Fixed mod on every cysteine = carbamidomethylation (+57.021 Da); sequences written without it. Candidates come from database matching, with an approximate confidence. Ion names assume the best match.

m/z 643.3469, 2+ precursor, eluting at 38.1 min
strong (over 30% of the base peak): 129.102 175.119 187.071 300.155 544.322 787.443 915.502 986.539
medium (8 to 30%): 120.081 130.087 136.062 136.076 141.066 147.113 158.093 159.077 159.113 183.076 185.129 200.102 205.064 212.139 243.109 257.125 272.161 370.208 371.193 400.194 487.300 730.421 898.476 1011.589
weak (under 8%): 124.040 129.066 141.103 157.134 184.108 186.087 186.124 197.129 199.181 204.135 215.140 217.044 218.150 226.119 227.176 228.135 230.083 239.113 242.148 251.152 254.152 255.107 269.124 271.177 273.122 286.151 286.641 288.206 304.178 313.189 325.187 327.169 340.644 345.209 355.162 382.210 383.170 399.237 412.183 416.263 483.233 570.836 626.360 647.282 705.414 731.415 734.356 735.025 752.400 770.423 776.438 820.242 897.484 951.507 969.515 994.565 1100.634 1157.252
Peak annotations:
m/z 175.119: y_1
m/z 288.206: y_2
m/z 416.263: y_3
m/z 487.300: y_4
m/z 544.322: y_5
m/z 730.421: y_7
m/z 787.443: y_8
m/z 915.502: y_9
m/z 986.539: y_10
m/z 187.071: b_2
m/z 300.155: b_3
m/z 371.193: b_4
m/z 158.093: y_1-NH3
m/z 271.177: y_2-NH3
m/z 399.237: y_3-NH3
m/z 626.360: y_6-NH3
m/z 770.423: y_8-NH3
m/z 897.484: y_9-H2O
m/z 898.476: y_9-NH3
m/z 969.515: y_10-NH3
m/z 159.077: a_2
m/z 272.161: a_3
m/z 129.066: int. GA
m/z 157.134: int. IA-CO
m/z 185.129: int. IA
m/z 186.087: int. QG
m/z 200.102: int. AQ
m/z 228.135: int. VGA
m/z 242.148: int. QL
m/z 255.107: int. QGS-H2O
m/z 257.125: int. AQG
m/z 273.122: int. QGS
m/z 313.189: int. IAQ
m/z 370.208: int. IAQG
Assignment: GEIAQGSVGAQLR
P(correct): 99%
Modifications: none
Calculated monoisotopic mass: 1284.6786 Da
Bonds covered: 10 of 12
Source protein: Exported protein (PMI3391, B4F292)
Residues: 872-884
Protein's organism: Proteus mirabilis
Measured neutral mass: 1284.679 Da
Residues whose order the peaks leave open: G1-E2, S7-V8

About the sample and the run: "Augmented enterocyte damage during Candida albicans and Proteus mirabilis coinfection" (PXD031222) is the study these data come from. Species listed for the study: Candida albicans and Proteus mirabilis HI4320. Experimental condition: strain: HI4320; medium: KBM cell culture medium; treatment: none (unconditioned medium); time: 5 h. The digest was prepared with trypsin. The mass spectrometer was Q Exactive HF.